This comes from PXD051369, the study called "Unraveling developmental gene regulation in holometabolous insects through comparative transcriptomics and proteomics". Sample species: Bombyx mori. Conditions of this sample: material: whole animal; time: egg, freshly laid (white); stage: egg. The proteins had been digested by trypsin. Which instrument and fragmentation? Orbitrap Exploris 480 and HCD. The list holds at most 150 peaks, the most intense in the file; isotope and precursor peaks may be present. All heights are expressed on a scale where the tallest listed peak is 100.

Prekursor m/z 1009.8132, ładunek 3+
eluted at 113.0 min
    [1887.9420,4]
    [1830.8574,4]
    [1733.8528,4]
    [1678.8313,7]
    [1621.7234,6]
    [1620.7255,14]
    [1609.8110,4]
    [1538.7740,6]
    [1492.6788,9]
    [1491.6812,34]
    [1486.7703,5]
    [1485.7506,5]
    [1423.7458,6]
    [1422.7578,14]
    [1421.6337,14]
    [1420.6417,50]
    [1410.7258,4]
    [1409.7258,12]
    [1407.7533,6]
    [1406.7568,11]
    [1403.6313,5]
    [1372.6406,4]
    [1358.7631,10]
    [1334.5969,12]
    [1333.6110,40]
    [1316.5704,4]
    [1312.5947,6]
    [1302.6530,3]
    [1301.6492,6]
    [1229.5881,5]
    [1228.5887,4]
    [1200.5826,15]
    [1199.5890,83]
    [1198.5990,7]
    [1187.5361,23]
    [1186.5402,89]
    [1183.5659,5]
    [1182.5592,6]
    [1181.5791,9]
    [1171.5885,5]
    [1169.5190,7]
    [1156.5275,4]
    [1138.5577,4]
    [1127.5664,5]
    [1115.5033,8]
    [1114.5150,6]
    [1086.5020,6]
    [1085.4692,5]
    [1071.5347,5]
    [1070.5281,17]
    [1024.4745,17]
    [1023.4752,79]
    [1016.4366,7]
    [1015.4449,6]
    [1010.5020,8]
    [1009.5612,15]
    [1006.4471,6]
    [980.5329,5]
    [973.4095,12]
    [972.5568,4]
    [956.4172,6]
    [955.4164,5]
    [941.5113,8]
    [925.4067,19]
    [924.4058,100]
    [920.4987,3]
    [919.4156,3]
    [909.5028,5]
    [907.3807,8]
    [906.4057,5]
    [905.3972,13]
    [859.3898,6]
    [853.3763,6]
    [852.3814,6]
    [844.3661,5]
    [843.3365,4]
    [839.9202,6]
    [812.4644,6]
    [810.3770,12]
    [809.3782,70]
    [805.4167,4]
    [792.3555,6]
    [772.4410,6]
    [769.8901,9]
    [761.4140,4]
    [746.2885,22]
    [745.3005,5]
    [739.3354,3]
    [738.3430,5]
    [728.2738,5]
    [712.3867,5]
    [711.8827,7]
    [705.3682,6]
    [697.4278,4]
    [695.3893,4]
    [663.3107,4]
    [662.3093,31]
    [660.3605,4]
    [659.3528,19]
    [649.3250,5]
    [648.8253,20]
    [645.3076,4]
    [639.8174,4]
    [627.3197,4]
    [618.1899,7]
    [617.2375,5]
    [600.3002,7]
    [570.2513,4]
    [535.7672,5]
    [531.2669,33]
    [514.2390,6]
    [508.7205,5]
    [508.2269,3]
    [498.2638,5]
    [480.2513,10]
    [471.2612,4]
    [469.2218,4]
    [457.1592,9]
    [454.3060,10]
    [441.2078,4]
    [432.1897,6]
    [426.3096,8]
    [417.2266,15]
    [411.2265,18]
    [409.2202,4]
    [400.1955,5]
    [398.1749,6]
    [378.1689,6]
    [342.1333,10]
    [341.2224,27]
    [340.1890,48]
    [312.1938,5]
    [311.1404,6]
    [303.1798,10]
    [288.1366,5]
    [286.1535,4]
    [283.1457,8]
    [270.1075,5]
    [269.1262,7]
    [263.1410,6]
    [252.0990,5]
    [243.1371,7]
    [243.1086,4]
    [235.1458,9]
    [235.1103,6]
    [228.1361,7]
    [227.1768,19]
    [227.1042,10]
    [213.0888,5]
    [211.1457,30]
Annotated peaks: 227.1768: b2, 228.1361: int. LN, 235.1103: int. SF, 235.1458: int. YV-CO, 243.1086: int. NQ, 243.1371: int. LE, 263.1410: int. YV, 283.1457: int. FY-CO, 286.1535: y2-NH3, 303.1798: y2, 311.1404: int. FY, 341.2224: b3, 378.1689: int. YVD, 398.1749: int. SFY, 400.1955: y3-NH3, 417.2266: y3, 426.3096: a4, 454.3060: b4, 514.2390: y4-NH3, 531.2669: y4, 662.3093: y5, 663.3107: y5 13C, 792.3555: y6-NH3, 809.3782: y6, 810.3770: y6 13C, 907.3807: y7-NH3, 924.4058: y7, 925.4067: y7 13C, 1006.4471: y8-NH3, 1023.4752: y8, 1024.4745: y8 13C, 1169.5190: y9-NH3, 1181.5791: b10, 1186.5402: y9, 1187.5361: y9 13C, 1333.6110: y10, 1420.6417: y11, 1421.6337: y11 13C, 1491.6812: y12, 1492.6788: y12 13C, 1620.7255: y13, 1621.7234: y13 13C
Suggested sequence: LLNIKN[Ammonia-loss]DEEEP[Oxidation]LEASFYVDFMNNQR
Certainty: about even, 40%
Close rivals: another sequence or form [about even, 60%]
Neutral mass: 3026.418 Da